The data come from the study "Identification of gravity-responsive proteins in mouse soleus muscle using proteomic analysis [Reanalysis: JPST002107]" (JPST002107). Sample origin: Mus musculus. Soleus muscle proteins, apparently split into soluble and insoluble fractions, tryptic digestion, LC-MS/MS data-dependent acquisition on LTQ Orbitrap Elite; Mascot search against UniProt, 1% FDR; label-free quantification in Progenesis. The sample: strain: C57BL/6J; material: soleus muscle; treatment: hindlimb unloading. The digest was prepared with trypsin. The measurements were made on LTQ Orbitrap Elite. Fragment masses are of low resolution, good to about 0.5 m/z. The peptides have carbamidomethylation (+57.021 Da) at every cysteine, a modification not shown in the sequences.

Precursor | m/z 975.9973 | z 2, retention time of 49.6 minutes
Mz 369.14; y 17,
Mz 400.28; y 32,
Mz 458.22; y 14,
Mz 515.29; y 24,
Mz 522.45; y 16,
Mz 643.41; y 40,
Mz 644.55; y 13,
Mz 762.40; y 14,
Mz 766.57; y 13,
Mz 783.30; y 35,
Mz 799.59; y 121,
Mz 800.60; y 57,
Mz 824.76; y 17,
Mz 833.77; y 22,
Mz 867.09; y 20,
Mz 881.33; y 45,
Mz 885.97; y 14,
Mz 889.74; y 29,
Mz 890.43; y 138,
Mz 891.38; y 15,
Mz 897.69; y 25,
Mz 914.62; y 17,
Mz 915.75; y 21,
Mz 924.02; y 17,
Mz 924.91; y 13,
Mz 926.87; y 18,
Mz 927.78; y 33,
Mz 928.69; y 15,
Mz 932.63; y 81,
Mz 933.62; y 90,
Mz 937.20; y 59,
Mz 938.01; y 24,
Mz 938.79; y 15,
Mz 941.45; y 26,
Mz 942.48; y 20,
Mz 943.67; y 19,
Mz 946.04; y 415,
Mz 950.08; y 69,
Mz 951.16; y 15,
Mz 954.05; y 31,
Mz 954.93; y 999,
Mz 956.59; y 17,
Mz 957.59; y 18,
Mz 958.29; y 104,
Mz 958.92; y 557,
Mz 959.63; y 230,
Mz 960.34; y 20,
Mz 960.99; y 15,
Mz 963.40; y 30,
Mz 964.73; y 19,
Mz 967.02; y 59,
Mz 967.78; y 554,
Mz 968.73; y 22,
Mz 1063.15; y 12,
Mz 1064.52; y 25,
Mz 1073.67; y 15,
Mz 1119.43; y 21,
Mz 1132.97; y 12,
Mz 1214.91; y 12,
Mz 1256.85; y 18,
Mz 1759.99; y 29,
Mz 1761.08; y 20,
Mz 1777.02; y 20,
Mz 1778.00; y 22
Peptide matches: {"[+43.0058]-ELTYQTEEDRKNILR": "45%", "[+43.0058]-ELTYQTEEDRKNLLR": "45%"}
Observed mass: 1949.980 Da
Marked peaks, assuming the first: 515.29 = y4, 643.41 = y5, 799.59 = y6, 833.77 = y13(2+), 1777.02 = b14, 897.69 = y7-NH3, 890.43 = b7-H2O, 1759.99 = b14-NH3, 967.02 = parent-H2O(2+), 644.55 = y5 M+1, 800.60 = y6 M+1, 1761.08 = b14-NH3 M+1, 1778.00 = b14 M+1